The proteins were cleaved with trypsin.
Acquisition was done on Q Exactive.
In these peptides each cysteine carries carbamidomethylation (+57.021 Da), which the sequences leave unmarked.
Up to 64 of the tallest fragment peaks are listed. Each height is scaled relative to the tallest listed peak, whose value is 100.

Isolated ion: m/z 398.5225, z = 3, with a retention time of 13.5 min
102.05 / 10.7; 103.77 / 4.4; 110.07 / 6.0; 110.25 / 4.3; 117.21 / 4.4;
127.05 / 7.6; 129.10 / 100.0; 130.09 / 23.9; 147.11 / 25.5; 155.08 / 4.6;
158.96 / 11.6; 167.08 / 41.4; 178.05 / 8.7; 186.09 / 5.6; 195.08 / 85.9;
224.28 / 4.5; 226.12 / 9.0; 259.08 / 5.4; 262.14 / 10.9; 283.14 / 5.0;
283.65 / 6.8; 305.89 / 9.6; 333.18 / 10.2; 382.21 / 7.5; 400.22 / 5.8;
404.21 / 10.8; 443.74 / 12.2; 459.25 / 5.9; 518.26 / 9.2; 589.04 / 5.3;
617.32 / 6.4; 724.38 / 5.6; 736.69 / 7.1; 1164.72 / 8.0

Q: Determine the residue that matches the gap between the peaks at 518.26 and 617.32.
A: Taking the difference yields 99.06, in agreement with valine (V), residue mass 99.07.

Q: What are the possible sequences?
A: {"EM(ox)GDKVNAADK": "high, 99%"}

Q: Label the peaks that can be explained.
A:
  102.05 a1
  129.10 y1-H2O
  130.09 y1-NH3
  147.11 y1
  259.08 b2-H2O
  262.14 y2
  333.18 y3
  400.22 GDKV internal
  404.21 y4
  518.26 y5
  617.32 y6

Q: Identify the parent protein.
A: Chaperone protein DnaK (dnaK, A0AA87TFF2, Treponema medium), residues 545 to 555.

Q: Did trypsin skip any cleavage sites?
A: Count: 1. Location: after K5.